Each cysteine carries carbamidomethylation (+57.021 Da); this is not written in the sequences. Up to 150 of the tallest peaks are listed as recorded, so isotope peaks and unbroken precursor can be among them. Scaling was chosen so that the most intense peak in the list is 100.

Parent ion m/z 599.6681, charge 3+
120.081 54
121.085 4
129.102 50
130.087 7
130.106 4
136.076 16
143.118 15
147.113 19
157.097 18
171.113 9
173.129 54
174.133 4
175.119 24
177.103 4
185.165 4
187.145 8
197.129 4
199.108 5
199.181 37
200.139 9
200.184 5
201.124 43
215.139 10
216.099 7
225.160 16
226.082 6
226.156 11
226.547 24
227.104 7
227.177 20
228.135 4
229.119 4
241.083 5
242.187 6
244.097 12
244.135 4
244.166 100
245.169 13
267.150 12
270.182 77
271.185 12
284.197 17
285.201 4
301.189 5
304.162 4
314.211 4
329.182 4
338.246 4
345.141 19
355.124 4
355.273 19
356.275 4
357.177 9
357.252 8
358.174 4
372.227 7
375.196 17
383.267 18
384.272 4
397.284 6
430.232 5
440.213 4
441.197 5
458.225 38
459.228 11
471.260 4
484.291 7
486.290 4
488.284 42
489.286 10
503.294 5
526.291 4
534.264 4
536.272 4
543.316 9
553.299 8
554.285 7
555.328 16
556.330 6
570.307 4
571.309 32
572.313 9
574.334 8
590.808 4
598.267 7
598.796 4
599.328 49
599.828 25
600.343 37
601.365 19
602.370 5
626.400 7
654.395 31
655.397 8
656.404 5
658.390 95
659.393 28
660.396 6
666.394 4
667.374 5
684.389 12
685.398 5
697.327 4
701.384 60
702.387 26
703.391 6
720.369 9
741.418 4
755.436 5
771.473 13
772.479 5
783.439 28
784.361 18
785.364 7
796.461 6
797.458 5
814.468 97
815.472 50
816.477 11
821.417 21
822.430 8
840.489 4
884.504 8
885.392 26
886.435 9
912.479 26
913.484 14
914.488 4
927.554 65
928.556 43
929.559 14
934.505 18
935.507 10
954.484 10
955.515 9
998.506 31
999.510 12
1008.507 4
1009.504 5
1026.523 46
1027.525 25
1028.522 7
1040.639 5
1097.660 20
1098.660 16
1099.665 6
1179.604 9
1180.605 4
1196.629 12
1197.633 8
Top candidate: VRVEAVEENLGILAER
P(correct): 0.99
Chemical formula: C77H133N23O26; Calculated monoisotopic mass: 1795.9792 Da; Precursor error: +1.8 ppm; Matched intensity: 27%; Bond coverage: 12 of 15; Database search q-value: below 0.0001; From protein: S-layer protein (Ferpe_1923, H9UEM9); Position in protein: 343-358; Measured neutral mass: 1795.982 Da; Residues the ladder does not order: V1-E4
Ion assignments: 120.081 b2-NH3 2+, 175.119 y1, 284.197 internal LGI, 285.201 internal LGI isotope, 301.189 y5 2+, 304.162 y2, 357.177 internal ENL, 358.174 y3-NH3, 375.196 y3, 397.284 internal LGIL, 471.260 y4-NH3, 484.291 b4, 488.284 y4, 489.286 y4 isotope, 555.328 b5, 556.330 b5 isotope, 570.307 b10 2+, 601.365 y5, 602.370 y5 isotope, 626.400 a6, 654.395 b6, 655.397 b6 isotope, 656.404 b6 2nd isotope, 658.390 y6, 659.393 y6 isotope, 660.396 y6 2nd isotope, 771.473 y7, 772.479 y7 isotope, 783.439 b7, 912.479 b8, 913.484 b8 isotope, 914.488 b8 2nd isotope, 1008.507 b9-H2O, 1009.504 b9-NH3, 1026.523 b9, 1027.525 b9 isotope, 1028.522 b9 2nd isotope, 1179.604 b11-NH3, 1180.605 b11-NH3 isotope, 1196.629 b11, 1197.633 b11 isotope

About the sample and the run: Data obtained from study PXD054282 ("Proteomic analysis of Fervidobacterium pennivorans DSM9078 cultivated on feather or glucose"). The sample was taken from Fervidobacterium pennivorans DSM 9078. The proteins underwent trypsin digestion. The measurements were made on Orbitrap Exploris 480.